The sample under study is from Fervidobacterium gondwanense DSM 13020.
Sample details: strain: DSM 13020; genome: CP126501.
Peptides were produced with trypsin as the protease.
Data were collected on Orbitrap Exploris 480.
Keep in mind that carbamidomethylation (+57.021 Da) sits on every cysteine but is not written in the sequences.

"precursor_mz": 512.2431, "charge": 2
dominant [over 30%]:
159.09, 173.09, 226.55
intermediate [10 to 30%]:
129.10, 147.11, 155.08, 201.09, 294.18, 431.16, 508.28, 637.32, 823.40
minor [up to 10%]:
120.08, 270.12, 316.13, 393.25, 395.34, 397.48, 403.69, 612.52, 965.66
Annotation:
ion	m/z
y1+	147.11
y2+	294.18
y3+	393.25
y4+	508.28
y5+	637.32
y6+	823.40
b2+	201.09
y1-H2O+	129.10
y6-NH3++	403.69
a2+	173.09
int. EW	316.13
int. WED	431.16
imm(F)	120.08
imm(W)	159.09
Peptide call: AEWEDVFK (99%)
Molecular formula: C48H66N10O15; Theoretical neutral mass: 1022.4709 Da; Matched intensity: 65%; Backbone bonds with an ion: 6 of 7; Organism: Fervidobacterium gondwanense